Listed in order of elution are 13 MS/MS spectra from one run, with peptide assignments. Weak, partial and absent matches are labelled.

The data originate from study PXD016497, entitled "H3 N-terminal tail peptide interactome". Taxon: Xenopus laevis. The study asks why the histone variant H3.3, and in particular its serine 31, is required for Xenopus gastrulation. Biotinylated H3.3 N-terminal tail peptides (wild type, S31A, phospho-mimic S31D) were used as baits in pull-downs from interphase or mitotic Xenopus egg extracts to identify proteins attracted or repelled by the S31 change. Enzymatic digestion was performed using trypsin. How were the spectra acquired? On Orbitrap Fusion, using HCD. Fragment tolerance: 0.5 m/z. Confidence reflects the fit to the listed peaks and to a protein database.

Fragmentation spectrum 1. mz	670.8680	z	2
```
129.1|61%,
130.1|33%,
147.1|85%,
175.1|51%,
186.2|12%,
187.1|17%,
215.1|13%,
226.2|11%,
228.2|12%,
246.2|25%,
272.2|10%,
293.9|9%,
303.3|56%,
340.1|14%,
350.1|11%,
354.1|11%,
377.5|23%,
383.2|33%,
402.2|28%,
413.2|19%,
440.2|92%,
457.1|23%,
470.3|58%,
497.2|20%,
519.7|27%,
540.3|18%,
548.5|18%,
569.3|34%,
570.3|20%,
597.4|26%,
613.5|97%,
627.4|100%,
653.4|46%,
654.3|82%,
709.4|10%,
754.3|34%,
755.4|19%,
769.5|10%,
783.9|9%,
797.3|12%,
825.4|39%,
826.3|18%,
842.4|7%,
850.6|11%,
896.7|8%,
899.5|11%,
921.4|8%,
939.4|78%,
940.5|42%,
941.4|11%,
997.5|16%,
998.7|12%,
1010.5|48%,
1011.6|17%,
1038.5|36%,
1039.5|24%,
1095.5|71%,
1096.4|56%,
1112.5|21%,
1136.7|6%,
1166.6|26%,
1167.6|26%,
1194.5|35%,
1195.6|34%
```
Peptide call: DAVRGSPAANVGVK, probability 0.99
Fragment annotation: 147.1 [y(1)], 246.2 [y(2)], 303.3 [y(3)], 402.2 [y(4)], 755.4 [y(8)], 842.4 [y(9)], 899.5 [y(10)], 613.5 [y(13)²⁺], 187.1 [b(2)], 754.3 [b(8)], 825.4 [b(9)], 939.4 [b(10)], 470.3 [b(10)²⁺], 1038.5 [b(11)], 1095.5 [b(12)], 1194.5 [b(13)], 129.1 [y(1)-H2O], 228.2 [y(2)-H2O], 1136.7 [y(12)-H2O], 921.4 [b(10)-H2O], 1166.6 [a(13)], 569.3 [y(6)-H2O or b(6)-NH3], 826.3 [b(9) M+1], 940.5 [b(10) M+1], 1039.5 [b(11) M+1], 1096.4 [b(12) M+1]

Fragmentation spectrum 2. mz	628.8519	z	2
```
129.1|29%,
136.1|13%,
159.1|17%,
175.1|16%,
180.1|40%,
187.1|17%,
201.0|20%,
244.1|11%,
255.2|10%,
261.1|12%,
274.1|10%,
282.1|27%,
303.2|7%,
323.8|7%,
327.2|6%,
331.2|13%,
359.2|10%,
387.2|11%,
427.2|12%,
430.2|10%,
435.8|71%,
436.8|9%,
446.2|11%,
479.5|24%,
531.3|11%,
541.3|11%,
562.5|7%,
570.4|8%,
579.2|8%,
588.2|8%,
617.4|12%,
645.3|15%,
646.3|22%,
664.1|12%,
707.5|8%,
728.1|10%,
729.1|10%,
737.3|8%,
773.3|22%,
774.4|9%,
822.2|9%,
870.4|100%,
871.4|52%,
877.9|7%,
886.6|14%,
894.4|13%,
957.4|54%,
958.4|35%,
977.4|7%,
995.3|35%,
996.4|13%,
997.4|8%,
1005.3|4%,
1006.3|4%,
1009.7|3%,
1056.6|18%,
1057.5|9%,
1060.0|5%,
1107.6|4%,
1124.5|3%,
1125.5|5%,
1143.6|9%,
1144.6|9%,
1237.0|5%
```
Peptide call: LSVSPQNTVGVR, probability 0.99
Fragment annotation: 175.1 [y(1)], 274.1 [y(2)], 331.2 [y(3)], 430.2 [y(4)], 531.3 [y(5)], 645.3 [y(6)], 773.3 [y(7)], 870.4 [y(8)], 435.8 [y(8)²⁺], 957.4 [y(9)], 479.5 [y(9)²⁺], 1056.6 [y(10)], 1143.6 [y(11)], 201.0 [b(2)], 387.2 [b(4)], 1125.5 [y(11)-H2O], 282.1 [b(3)-H2O], 359.2 [a(4)], 774.4 [y(7) M+1], 871.4 [y(8) M+1], 958.4 [y(9) M+1], 1057.5 [y(10) M+1]

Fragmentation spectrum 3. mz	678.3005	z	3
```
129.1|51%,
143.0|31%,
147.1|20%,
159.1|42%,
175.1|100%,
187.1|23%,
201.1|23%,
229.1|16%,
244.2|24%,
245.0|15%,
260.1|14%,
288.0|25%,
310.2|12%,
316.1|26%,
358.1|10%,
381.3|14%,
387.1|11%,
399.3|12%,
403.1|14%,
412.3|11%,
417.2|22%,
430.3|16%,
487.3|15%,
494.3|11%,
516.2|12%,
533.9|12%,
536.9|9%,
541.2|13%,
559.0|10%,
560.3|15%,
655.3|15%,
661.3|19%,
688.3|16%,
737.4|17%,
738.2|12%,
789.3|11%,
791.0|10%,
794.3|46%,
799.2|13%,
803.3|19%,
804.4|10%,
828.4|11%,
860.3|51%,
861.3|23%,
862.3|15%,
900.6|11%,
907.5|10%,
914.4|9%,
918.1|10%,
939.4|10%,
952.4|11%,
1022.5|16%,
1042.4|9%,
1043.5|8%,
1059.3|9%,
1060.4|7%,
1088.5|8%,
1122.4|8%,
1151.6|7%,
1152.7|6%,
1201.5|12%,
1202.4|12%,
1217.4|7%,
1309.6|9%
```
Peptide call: AATGEEVSAEDLGGADLHC(diox)R, probability 0.90
Fragment annotation: 175.1 [y(1)], 310.2 [y(2)], 560.3 [y(4)], 803.3 [y(7)], 860.3 [y(8)], 487.3 [y(9)²⁺], 1088.5 [y(10)], 1217.4 [y(11)], 688.3 [y(13)²⁺], 143.0 [b(2)], 244.2 [b(3)], 559.0 [b(6)], 737.4 [b(16)²⁺], 794.3 [b(17)²⁺], 541.2 [b(6)-H2O], 1042.4 [b(11)-H2O], 430.3 [b(5) or y(12)³⁺], 804.4 [y(7) M+1], 861.3 [y(8) M+1]

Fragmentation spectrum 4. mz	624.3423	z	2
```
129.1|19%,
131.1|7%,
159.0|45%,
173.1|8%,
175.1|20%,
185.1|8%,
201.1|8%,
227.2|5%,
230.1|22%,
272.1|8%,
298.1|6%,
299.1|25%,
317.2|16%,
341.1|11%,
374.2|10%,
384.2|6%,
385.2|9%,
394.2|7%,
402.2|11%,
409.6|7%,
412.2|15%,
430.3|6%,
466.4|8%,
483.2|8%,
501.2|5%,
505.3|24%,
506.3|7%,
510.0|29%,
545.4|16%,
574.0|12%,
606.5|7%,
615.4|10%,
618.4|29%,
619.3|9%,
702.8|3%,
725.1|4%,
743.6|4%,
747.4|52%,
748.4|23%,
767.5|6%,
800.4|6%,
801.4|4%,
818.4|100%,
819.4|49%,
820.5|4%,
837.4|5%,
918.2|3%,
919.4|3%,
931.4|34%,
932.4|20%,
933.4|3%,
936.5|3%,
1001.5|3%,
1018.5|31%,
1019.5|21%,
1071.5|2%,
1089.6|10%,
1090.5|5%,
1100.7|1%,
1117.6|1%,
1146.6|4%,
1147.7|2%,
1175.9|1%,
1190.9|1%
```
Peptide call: TGASLAEIMAKR, probability 0.99
Fragment annotation: 175.1 [y(1)], 374.2 [y(3)], 505.3 [y(4)], 618.4 [y(5)], 747.4 [y(6)], 818.4 [y(7)], 931.4 [y(8)], 466.4 [y(8)²⁺], 1018.5 [y(9)], 510.0 [y(9)²⁺], 1089.6 [y(10)], 545.4 [y(10)²⁺], 1146.6 [y(11)], 574.0 [y(11)²⁺], 159.0 [b(2)], 230.1 [b(3)], 317.2 [b(4)], 430.3 [b(5)], 501.2 [b(6)], 800.4 [y(7)-H2O], 1001.5 [y(9)-NH3], 1071.5 [y(10)-H2O], 299.1 [b(4)-H2O], 412.2 [b(5)-H2O], 483.2 [b(6)-H2O], 131.1 [a(2)], 402.2 [a(5)], 615.4 [p-H2O²⁺], 506.3 [y(4) M+1], 619.3 [y(5) M+1], 748.4 [y(6) M+1], 819.4 [y(7) M+1], 932.4 [y(8) M+1], 1019.5 [y(9) M+1], 1090.5 [y(10) M+1], 1147.7 [y(11) M+1]

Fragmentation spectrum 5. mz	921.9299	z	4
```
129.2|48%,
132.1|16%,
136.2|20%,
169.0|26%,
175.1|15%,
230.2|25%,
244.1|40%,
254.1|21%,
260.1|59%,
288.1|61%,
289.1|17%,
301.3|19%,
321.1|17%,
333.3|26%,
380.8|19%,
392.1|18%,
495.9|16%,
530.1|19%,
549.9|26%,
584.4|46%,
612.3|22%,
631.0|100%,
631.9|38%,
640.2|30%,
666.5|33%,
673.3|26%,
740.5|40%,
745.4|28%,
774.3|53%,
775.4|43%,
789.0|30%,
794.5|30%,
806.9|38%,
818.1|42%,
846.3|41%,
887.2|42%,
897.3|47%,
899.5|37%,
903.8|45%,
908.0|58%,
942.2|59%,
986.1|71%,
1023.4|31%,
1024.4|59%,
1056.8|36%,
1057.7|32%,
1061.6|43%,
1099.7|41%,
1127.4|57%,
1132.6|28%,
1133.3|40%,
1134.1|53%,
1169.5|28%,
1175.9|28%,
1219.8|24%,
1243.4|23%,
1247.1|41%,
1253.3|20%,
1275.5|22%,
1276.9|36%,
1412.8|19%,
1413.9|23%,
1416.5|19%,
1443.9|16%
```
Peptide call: TWTQVLMGQSDDKADVDMDTDAPQVSHKPGGEPK with an M+1 precursor, probability 0.90
Fragment annotation: 244.1 [y(2)], 584.4 [y(6)], 666.5 [y(13)²⁺], 897.3 [y(17)²⁺], 1276.9 [y(24)²⁺], 1412.8 [y(27)²⁺], 942.2 [y(27)³⁺], 986.1 [y(28)³⁺], 1056.8 [y(30)³⁺], 288.1 [b(2)], 1132.6 [b(10)], 260.1 [a(2)]

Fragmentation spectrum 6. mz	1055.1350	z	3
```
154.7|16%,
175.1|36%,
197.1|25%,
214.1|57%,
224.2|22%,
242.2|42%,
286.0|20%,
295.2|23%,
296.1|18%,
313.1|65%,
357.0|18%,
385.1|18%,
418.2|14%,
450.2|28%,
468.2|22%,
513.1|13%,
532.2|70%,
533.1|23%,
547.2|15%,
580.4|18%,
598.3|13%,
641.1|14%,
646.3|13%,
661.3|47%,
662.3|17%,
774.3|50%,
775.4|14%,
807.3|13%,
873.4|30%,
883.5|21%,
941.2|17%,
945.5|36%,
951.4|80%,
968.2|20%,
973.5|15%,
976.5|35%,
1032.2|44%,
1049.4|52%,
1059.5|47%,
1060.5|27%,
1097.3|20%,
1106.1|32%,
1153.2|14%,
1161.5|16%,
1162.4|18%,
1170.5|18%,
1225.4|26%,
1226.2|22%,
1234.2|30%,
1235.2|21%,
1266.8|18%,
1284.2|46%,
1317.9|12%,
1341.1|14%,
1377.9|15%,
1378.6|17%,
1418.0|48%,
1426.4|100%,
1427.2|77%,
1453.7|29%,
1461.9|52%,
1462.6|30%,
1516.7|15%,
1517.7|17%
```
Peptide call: no peptide assigned

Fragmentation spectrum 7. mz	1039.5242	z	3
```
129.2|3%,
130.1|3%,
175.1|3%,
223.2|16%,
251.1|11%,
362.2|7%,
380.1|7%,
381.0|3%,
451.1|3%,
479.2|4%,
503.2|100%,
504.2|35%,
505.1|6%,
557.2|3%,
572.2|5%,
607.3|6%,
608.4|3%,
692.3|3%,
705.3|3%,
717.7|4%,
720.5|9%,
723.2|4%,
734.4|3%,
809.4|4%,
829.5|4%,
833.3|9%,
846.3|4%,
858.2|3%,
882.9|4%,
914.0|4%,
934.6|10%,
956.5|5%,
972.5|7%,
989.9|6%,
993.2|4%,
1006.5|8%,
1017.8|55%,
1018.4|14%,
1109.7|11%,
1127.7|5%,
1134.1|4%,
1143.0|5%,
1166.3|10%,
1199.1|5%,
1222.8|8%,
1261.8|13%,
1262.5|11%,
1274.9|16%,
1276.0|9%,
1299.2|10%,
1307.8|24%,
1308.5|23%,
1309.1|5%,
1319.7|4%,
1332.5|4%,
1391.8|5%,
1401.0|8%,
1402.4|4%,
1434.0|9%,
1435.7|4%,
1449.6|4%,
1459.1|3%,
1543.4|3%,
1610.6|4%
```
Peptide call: unidentified

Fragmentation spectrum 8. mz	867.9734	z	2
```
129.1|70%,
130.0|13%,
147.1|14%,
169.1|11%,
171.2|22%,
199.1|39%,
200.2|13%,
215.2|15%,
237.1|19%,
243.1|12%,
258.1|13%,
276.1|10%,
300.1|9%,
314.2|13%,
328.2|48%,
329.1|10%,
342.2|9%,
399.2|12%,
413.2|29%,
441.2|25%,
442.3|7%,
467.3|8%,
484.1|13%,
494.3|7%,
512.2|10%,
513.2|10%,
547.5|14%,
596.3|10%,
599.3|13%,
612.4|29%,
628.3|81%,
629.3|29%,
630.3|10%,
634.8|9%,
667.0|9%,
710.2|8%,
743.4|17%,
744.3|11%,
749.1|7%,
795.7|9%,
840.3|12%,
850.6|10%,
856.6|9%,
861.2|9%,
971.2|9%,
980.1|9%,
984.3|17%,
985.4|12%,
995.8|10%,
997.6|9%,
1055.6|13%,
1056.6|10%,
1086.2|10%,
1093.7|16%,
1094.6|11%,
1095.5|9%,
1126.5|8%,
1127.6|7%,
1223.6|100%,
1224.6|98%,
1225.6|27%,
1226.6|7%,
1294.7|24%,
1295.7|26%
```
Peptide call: VVEIAPAAQLDPQLRD, probability 0.99
Fragment annotation: 628.3 [y(5)], 743.4 [y(6)], 856.6 [y(7)], 1055.6 [y(9)], 1126.5 [y(10)], 1223.6 [y(11)], 612.4 [y(11)²⁺], 1294.7 [y(12)], 199.1 [b(2)], 328.2 [b(3)], 441.2 [b(4)], 512.2 [b(5)], 494.3 [b(5)-H2O], 171.2 [a(2)], 300.1 [a(3)], 413.2 [a(4)], 442.3 [b(4) M+1], 629.3 [y(5) M+1], 1056.6 [y(9) M+1]

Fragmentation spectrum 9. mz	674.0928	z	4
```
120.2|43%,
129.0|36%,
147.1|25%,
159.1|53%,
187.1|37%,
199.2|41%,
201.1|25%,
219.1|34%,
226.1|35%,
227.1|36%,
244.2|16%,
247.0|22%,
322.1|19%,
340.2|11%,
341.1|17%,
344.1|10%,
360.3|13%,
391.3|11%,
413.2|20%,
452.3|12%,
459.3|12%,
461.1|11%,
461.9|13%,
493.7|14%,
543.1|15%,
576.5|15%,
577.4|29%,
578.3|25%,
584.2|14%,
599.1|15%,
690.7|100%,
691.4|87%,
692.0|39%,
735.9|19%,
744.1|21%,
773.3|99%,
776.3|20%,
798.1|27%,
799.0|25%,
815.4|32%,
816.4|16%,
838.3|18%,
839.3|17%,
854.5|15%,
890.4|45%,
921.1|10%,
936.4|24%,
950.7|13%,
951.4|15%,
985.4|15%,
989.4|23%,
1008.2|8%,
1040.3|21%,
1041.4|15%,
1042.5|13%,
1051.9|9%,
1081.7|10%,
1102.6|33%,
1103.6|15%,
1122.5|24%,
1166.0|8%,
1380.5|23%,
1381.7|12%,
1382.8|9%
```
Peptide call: DKFSVFNFLTIPENPKPHESSMK with an M+1 precursor, probability 0.98
Fragment annotation: 147.1 [y(1)], 452.3 [y(4)], 815.4 [y(7)], 1040.3 [y(9)], 1380.5 [y(12)], 690.7 [y(12)²⁺], 798.1 [y(14)²⁺], 854.5 [y(15)²⁺], 244.2 [b(2)], 391.3 [b(3)], 577.4 [b(5)], 838.3 [b(7)], 985.4 [b(8)], 129.0 [y(1)-H2O], 226.1 [b(2)-H2O], 461.1 [y(12)³⁺ or b(4)-NH3], 120.2 [immonium F], 816.4 [y(7) M+1], 1041.4 [y(9) M+1], 1381.7 [y(12) M+1]

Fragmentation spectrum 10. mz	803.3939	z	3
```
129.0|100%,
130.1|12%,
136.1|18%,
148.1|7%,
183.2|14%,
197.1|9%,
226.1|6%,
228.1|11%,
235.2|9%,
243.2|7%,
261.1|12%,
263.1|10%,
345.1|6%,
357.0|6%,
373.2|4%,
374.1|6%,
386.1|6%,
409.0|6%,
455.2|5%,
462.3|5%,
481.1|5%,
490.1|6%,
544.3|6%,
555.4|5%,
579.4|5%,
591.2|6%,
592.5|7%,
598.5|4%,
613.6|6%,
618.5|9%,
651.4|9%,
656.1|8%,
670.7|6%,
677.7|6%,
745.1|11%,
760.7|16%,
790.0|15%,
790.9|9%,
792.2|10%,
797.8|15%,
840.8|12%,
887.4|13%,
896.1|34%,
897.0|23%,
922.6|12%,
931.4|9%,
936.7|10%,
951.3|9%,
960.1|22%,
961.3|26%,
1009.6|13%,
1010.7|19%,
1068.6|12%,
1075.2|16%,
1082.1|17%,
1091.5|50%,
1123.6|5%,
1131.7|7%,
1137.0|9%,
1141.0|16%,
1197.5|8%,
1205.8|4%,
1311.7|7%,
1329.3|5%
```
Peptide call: KVYVKPDMHLEGEDLLLEIE plus a calcium ion in place of two protons (+37.947 Da), site not determined, probability 0.90
Fragment annotation: 148.1 [y(1)], 261.1 [y(2)], 1068.6 [y(9)], 1197.5 [y(10)], 790.0 [y(13)²⁺], 896.1 [y(15)²⁺], 960.1 [y(16)²⁺], 1009.6 [y(17)²⁺], 1141.0 [y(19)²⁺], 760.7 [y(19)³⁺], 228.1 [b(2)], 618.5 [b(5)], 961.3 [b(8)], 840.8 [b(14)²⁺], 243.2 [y(2)-H2O], 1082.1 [y(18)-H2O²⁺], 373.2 [b(3)-H2O], 374.1 [b(3)-NH3], 462.3 [a(4)], 797.8 [p-H2O³⁺], 136.1 [immonium Y]

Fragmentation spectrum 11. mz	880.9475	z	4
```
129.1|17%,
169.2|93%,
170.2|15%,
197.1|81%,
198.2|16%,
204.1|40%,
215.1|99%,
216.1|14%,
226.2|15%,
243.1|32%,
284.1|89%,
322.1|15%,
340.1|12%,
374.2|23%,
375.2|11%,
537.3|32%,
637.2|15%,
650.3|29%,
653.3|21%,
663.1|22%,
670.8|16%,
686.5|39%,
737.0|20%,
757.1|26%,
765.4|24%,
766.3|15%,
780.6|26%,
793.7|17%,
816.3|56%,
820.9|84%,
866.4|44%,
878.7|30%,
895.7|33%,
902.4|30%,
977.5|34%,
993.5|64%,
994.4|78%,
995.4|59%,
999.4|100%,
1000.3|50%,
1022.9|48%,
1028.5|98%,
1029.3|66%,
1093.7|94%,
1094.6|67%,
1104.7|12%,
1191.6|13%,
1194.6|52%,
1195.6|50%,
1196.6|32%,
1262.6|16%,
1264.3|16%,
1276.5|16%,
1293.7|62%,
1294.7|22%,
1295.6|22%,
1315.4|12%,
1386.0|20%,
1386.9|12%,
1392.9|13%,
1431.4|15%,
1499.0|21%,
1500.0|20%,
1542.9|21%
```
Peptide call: Q(deam)LPVSPQNTVSVRCDEDKMVVTVQTDLYGIGK, probability 0.95
Fragment annotation: 204.1 [y(2)], 374.2 [y(4)], 537.3 [y(5)], 650.3 [y(6)], 765.4 [y(7)], 866.4 [y(8)], 994.4 [y(9)], 1194.6 [y(11)], 1293.7 [y(12)], 1392.9 [y(13)], 1386.0 [y(25)²⁺], 1028.5 [y(28)³⁺], 243.1 [b(2)], 340.1 [b(3)], 1264.3 [b(23)²⁺], 129.1 [y(1)-H2O], 977.5 [y(9)-NH3], 226.2 [b(2)-NH3], 322.1 [b(3)-H2O], 215.1 [a(2)], 999.4 [b(18)²⁺ or y(27)³⁺], 1093.7 [y(10) or y(30)³⁺], 995.4 [y(9) M+1], 1294.7 [y(12) M+1]

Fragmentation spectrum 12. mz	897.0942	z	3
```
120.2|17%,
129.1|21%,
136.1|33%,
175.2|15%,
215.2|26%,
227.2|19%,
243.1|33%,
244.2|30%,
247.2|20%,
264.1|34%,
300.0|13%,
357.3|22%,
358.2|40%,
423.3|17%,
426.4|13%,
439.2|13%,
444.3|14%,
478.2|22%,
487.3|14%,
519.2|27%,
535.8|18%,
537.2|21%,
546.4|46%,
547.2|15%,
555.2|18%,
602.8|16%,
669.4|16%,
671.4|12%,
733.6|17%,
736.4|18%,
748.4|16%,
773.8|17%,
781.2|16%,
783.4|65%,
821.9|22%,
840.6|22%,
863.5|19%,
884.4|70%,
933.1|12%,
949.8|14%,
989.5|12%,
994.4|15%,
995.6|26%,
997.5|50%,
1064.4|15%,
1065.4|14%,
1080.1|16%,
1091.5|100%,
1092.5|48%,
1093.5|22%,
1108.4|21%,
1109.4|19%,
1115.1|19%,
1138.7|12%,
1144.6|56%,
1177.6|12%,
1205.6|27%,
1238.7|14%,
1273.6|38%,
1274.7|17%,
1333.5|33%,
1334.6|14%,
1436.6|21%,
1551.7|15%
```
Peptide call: QYFGGFGEIENIELPMDTKTNER with an M+1 precursor, probability 0.90
Fragment annotation: 175.2 [y(1)], 519.2 [y(4)], 748.4 [y(6)], 863.5 [y(7)], 994.4 [y(8)], 1091.5 [y(9)], 546.4 [y(9)²⁺], 602.8 [y(10)²⁺], 1333.5 [y(11)], 781.2 [y(13)²⁺], 439.2 [b(3)], 478.2 [b(4)-H2O], 669.4 [b(12)-H2O²⁺], 264.1 [a(2)], 120.2 [immonium F], 136.1 [immonium Y], 1092.5 [y(9) M+1], 1334.6 [y(11) M+1]

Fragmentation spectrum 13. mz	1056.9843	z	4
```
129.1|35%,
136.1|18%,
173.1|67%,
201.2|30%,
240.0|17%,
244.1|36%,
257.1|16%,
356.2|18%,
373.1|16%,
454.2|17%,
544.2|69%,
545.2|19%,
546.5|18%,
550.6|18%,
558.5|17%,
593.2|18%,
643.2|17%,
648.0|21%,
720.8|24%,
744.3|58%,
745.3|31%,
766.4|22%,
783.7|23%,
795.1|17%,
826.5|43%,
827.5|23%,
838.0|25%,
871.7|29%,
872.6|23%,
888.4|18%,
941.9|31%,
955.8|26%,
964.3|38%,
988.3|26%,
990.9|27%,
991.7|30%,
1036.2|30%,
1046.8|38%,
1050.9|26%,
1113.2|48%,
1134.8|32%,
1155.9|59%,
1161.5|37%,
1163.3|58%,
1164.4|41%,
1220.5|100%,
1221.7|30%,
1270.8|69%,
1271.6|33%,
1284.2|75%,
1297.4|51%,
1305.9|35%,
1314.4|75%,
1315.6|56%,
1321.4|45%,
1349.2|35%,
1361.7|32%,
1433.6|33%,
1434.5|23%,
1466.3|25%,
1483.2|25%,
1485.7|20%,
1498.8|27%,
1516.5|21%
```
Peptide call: KDNEDAAPEELEQQSTNGSSLAEVDEVTRQMEEFELR with an M+1 precursor, probability 0.50; alternatively KDNEDAAPEELEQQSTN(deam)GSSLAEVDEVTRQMEEFELR, probability 0.30
The extra dalton could be deamidation or an isotope peak.
Fragment annotation, taking the likeliest candidate: 1134.8 [y(19)²⁺], 1163.3 [y(20)²⁺], 1220.5 [y(21)²⁺], 1270.8 [y(22)²⁺], 1314.4 [y(23)²⁺], 244.1 [b(2)], 744.3 [b(7)], 373.1 [b(7)²⁺], 550.6 [b(10)²⁺], 955.8 [y(15)²⁺ or y(25)-H2O³⁺], 745.3 [b(7) M+1]